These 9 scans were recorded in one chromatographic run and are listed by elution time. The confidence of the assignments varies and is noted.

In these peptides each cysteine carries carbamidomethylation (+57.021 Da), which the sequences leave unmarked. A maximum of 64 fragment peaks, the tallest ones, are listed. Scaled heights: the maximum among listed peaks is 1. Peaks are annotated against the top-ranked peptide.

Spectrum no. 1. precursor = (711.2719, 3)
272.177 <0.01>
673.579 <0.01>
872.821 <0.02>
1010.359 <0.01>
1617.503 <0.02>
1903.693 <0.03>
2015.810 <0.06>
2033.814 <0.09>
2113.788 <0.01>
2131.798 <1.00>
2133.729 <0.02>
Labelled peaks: y13 = 1617.503; y16 +ASK = 1903.693; y17(3+) +D = 673.579; p = 2131.798
Call: IDASKNEEDEGHS(ph)NSS(ph)PR
Reliability: outside chance
Also possible: IDASKNEEDEGHSNS(ph)S(ph)PR - outside chance; IDAS(ph)KNEEDEGHSNSS(ph)PR - outside chance

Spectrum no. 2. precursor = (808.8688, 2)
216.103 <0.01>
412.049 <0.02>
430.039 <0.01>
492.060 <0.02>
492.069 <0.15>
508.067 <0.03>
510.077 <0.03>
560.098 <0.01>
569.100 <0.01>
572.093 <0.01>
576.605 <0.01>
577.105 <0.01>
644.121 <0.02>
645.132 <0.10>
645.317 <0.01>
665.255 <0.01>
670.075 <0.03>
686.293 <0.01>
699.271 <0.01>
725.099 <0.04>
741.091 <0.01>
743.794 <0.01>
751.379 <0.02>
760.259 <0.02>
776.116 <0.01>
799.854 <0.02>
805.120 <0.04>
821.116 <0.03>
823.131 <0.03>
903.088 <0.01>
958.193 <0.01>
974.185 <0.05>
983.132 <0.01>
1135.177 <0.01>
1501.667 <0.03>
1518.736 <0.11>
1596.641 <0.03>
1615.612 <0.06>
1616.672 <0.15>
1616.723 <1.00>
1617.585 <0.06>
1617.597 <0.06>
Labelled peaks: y6 = 699.271; y13-H2O(2+) = 686.293; p-H2O(2+) = 799.854; p = 1616.723
Call: KVQTESSTGSVGS(ph)NR
Reliability: outside chance
Also possible: KVQTESSTGS(ph)VGSNR - outside chance; KVQTESS(ph)TGSVGSNR - outside chance; KVQTES(ph)STGSVGSNR - outside chance

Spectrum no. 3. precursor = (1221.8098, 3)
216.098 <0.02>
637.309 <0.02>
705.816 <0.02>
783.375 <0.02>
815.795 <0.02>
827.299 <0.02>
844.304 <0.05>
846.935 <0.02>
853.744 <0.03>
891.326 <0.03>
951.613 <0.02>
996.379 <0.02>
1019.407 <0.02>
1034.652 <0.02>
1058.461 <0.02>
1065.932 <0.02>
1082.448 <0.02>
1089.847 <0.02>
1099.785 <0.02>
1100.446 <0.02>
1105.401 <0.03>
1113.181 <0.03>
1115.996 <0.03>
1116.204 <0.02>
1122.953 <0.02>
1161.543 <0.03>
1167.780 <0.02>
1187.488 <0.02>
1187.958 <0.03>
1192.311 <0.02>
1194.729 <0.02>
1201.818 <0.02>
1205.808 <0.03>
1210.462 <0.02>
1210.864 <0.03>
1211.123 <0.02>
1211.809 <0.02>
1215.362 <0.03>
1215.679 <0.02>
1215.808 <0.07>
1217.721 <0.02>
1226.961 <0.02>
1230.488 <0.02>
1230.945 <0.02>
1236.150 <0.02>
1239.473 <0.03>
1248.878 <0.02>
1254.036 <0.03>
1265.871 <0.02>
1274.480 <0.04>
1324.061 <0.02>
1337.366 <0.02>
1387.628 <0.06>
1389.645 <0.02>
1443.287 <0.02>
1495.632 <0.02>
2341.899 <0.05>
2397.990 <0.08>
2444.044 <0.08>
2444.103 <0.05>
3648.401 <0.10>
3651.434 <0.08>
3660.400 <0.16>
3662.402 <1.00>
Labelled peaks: y6 = 637.309; y8 +SS(ph) = 891.326; y9 +Q = 1019.407; y14(2+) = 815.795; y15(2+) +G = 844.304; y23(2+) = 1239.473; y23-H2O(2+) = 1230.488; y23-NH3(2+) = 1230.945; y24-NH3(2+) = 1274.480; p-H2O(3+) = 1215.808
Call: QGGYSQSNYNSPGSGQNYSGPPSSY(ph)QSS(ph)QGGYGR
Reliability: outside chance
Also possible: QGGYSQSNYNSPGSGQNYSGPPSSY(ph)QS(ph)SQGGYGR - outside chance; QGGYSQSNYNSPGSGQNYSGPPSSY(ph)QSSQGGY(ph)GR - outside chance; QGGYSQSNYNSPGSGQNYSGPPSS(ph)YQSS(ph)QGGYGR - outside chance

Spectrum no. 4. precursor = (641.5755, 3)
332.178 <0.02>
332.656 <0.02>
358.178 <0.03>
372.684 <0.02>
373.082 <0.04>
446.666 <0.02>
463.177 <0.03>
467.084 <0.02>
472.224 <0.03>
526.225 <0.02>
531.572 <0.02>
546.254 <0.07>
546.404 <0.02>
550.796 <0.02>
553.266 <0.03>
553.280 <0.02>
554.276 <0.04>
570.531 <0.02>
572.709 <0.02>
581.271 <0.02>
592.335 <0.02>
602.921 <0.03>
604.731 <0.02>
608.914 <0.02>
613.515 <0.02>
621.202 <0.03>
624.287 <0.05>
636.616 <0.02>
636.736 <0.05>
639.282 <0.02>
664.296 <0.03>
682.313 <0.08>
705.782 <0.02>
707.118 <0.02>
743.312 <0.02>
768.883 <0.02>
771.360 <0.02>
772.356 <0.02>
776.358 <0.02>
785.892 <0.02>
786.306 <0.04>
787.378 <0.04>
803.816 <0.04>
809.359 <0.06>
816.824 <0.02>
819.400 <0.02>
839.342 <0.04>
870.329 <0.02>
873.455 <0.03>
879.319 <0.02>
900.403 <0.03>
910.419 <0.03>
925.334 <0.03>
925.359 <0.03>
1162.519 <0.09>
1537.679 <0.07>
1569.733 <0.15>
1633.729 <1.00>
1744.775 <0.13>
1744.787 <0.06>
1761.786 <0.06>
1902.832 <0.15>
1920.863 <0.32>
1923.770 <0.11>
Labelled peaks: y4 = 553.266; y5 +E = 682.313; y6 +Y(ph) = 925.334; y6(2+) = 463.177; b9(2+) = 621.202; y5-H2O = 664.296; y5-H2O(2+) = 332.656; y12-H3PO4(2+) = 803.816; y13-H3PO4(2+) = 839.342; y13-H2O(2+) = 879.319; b6-H3PO4 = 624.287; b7-H3PO4 = 771.360; b8-H3PO4 = 900.403; b10-H3PO4(2+) = 636.736; p-H3PO4(3+) = 608.914
Call: FAQHGT(ph)FEY(ph)EYSQR
Reliability: probable
PTMs: phosphorylation on T6 and phosphorylation on Y9
Mass error: -1.4 ppm

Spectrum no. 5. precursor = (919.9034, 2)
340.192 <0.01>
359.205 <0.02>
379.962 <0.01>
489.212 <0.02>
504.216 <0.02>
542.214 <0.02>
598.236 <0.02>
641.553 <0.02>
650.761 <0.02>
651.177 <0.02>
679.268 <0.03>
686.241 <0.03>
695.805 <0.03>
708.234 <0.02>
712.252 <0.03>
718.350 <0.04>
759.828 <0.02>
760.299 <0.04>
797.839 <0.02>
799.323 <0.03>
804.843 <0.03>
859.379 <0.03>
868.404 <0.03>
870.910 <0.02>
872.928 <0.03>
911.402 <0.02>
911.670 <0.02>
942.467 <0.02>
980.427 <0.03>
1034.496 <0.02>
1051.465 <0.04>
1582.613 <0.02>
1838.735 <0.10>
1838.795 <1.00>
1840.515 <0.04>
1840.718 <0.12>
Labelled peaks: y7 = 980.427; y8 +A = 1051.465; y13(2+) = 804.843; b8 = 859.379; y11-NH3(2+) = 695.805; b5-H2O = 542.214; p-H3PO4(2+) = 870.910; p-NH3(2+) = 911.402; p = 1838.795
Call: TESNQEVANPEHY(ph)IK
Reliability: uncertain

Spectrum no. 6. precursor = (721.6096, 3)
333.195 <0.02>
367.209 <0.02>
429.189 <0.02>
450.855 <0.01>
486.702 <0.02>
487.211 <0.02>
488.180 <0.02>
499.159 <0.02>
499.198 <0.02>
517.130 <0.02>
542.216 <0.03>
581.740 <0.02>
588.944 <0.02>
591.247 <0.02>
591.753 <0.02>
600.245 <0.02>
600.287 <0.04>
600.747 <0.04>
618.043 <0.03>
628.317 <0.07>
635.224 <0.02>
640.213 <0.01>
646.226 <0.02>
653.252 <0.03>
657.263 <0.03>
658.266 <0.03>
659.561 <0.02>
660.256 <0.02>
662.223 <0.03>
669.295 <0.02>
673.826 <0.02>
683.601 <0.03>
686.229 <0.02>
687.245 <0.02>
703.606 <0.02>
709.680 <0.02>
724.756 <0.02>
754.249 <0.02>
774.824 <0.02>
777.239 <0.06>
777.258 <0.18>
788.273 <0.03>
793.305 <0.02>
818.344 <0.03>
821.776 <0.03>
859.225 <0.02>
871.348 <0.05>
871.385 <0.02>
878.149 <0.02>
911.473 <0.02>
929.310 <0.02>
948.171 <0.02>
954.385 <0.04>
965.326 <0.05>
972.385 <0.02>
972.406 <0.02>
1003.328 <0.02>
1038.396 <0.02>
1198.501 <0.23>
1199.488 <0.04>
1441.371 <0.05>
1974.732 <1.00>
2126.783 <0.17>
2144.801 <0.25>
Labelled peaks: y2 +WK = 333.195; y5 +TGH = 628.317; y6 +Y(ph) = 871.348; y7 +T = 972.406; y7(2+) = 486.702; y9 +PE = 1198.501; y10(2+) +D = 657.263; y15 = 1974.732; y16(2+) +T = 1038.396; b6 = 687.245; b8 +YD = 965.326; y7-H2O = 954.385; y8-H2O(2+) = 542.216; internal-PY(ph)SA = 499.159; internal-PY(ph)SAY = 662.223
Call: STPY(ph)SAYDPETY(ph)TGHWK
Reliability: favoured
Also possible: STPYSAY(ph)DPETY(ph)TGHWK - outside chance; ST(ph)PYSAYDPETY(ph)TGHWK - outside chance

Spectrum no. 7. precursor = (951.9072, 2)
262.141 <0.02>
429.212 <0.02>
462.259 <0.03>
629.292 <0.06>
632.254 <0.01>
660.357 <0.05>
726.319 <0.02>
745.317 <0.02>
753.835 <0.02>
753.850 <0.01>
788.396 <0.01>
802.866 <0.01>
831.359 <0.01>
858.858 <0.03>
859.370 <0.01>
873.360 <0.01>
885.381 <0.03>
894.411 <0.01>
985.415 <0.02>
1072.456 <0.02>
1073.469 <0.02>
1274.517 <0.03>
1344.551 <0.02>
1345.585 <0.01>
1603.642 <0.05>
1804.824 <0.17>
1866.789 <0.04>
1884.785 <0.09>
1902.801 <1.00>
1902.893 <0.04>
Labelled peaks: y2 +DK = 262.141; y4 +SI = 462.259; y6 +PT = 660.357; y9 +TGS(ph) = 985.415; y10 +S = 1072.456; y12 +DS = 1274.517; y15 +EEA = 1603.642; y16(2+) +L = 858.858; b3 +WLE = 429.212; b5 +EA = 629.292; b7 +DS = 831.359; b6-H2O = 726.319; p = 1902.801; y10 isotope = 1073.469
Call: WLEEADSSTGS(ph)PTSIDK
Reliability: probable
Also possible: WLEEADSST(ph)GSPTSIDK - outside chance
PTMs: phosphorylation on S11
Mass error: +3.5 ppm

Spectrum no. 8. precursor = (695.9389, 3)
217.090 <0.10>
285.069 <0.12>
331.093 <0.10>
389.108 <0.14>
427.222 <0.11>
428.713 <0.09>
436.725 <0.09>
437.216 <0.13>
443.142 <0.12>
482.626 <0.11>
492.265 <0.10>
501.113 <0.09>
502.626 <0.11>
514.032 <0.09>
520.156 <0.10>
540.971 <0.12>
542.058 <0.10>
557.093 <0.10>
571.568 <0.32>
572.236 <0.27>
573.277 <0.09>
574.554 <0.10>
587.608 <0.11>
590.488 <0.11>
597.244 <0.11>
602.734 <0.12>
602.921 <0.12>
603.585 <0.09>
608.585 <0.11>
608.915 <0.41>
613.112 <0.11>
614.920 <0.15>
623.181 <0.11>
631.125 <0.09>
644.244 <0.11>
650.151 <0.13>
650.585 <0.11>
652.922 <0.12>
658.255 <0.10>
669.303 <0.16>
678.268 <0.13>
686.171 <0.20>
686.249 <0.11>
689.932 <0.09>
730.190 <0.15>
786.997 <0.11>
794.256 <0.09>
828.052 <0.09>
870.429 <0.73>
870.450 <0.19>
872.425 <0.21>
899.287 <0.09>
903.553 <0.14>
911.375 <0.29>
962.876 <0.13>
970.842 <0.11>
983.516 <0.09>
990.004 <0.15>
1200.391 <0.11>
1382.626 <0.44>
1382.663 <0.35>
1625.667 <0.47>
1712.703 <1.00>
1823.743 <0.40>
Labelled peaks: y7 = 870.429; y8 +L = 983.516; y8(2+) = 492.265; y11 +GY(ph)V = 1382.626; y12 +Y(ph) = 1625.667; y13 +S = 1712.703; y13(3+) = 571.568; y14-H2O = 1823.743; b4-H2O = 443.142; b5-H2O = 686.171; p-H2O(3+) = 689.932; internal-SY(ph)GY(ph) = 631.125
Call: EDESY(ph)GY(ph)VLPNHMMLK
Reliability: favoured
Also possible: EDES(ph)YGY(ph)VLPNHMMLK - outside chance

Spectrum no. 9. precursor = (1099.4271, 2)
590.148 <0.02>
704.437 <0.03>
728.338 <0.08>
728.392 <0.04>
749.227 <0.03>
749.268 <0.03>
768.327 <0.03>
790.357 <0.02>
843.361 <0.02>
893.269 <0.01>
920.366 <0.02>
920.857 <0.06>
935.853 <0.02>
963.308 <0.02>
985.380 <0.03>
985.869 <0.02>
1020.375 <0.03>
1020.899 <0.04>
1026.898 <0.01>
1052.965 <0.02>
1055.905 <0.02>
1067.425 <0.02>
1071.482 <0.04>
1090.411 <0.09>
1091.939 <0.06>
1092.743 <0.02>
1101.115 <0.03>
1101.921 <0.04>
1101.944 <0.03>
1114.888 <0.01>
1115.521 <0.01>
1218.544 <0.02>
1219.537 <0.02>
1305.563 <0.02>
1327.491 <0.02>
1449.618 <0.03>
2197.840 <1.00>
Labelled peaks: y5 = 728.338; y6 +D = 843.361; y8 +DL = 1071.482; y9 +F = 1218.544; y10 +S = 1305.563; y12 +GS = 1449.618; y14(2+) +M(ox)Y(ph) = 920.366; y16(2+) +AE = 1020.375; y17(2+) +A = 1055.905; b6 = 749.227; b8 +GS = 893.269; p-CH4SO(2+) = 1067.425; p-H2O(2+) = 1090.411; p = 2197.840; y9 isotope = 1219.537
Call: SAAEM(ox)Y(ph)GSSFDLDYDFQR
Reliability: secure
PTMs: oxidation on M5 and phosphorylation on Y6
Mass error: +2.2 ppm

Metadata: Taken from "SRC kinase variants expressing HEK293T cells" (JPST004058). This one is from Homo sapiens. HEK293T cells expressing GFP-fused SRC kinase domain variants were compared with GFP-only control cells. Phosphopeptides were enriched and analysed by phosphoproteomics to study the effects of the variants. Sample conditions: strain: HEK293T; material: cell lysate; extract: TiO2 phosphopeptide enrichment. The peptides come from proteins digested with trypsin.